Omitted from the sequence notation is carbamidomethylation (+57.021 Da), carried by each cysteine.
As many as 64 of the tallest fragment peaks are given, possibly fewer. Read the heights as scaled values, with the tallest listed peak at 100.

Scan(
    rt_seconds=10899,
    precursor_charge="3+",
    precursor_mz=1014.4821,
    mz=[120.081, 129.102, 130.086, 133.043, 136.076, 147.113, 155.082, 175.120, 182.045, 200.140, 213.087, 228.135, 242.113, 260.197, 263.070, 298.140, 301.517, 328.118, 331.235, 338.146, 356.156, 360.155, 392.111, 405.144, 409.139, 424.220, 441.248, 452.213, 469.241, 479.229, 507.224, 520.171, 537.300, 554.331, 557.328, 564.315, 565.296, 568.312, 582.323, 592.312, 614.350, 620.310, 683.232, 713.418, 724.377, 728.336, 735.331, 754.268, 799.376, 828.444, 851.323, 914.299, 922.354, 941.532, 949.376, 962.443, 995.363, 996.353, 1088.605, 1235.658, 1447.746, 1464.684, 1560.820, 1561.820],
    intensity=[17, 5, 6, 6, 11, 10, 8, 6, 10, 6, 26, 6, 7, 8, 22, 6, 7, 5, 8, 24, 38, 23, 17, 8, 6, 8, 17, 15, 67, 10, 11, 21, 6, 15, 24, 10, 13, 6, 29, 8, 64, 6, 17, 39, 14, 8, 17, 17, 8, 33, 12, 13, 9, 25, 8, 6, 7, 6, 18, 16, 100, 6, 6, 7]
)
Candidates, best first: {"DM(ox)EQYACVPGSNLLPDFFLDVGPEALK": "firm"}
Modifications: oxidation on M2 | Molecular formula: C136H205N31O44S2 | Share of listed intensity explained: 79% | Cleavages seen: 18 of 26 | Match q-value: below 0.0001 | Protein: SCP2 domain-containing protein (DPMN_081156, A0A9D3Y7I5) | Measured neutral mass: 3040.424 Da
Fragment matches: 147.113 is y1 +K, 260.197 is y2 +L, 331.235 is y3 +A, 557.328 is y5 +PE, 614.350 is y6 +G, 713.418 is y7 +V, 828.444 is y8 +D, 941.532 is y9 +L, 1088.605 is y10 +F, 1235.658 is y11 +F, 1447.746 is y13 +PD, 724.377 is y13++, 1560.820 is y14 +L, 263.070 is b2 +DM(ox), 392.111 is b3 +E, 520.171 is b4 +Q, 683.232 is b5 +Y, 754.268 is b6 +A, 914.299 is b7 +C, 129.102 is y1-H2O, 130.086 is y1-NH3, 949.376 is b8-CH4SO, 995.363 is b8-H2O, 996.353 is b8-NH3, 155.082 is int. PG, 200.140 is int. NL-CO, 213.087 is int. PD, 228.135 is int. NL, 242.113 is int. PGS, 298.140 is int. PEA, 356.156 is int. PGSN, 360.155 is int. PDF, 405.144 is int. M(ox)EQ, 469.241 is int. PGSNL, 507.224 is int. PDFF, 582.323 is int. PGSNLL, 620.310 is int. PDFFL, 735.331 is int. PDFFLD, 120.081 is imm. F, 133.043 is imm. C(cam), 136.076 is imm. Y, 1561.820 is y14 iso1

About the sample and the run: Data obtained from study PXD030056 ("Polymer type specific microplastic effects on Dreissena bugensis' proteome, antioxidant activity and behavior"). The sample was prepared from Dreissena rostriformis bugensis. Quagga mussels (Dreissena bugensis) were exposed for nine days to microplastic particles of polyamide, polyethylene terephthalate, polystyrene or polylactic acid, or to ground mussel shell as a natural particle control. Behaviour, antioxidant enzyme activity and the digestive gland proteome were compared between exposure groups. Digested with trypsin. MS instrument: Q Exactive HF-X.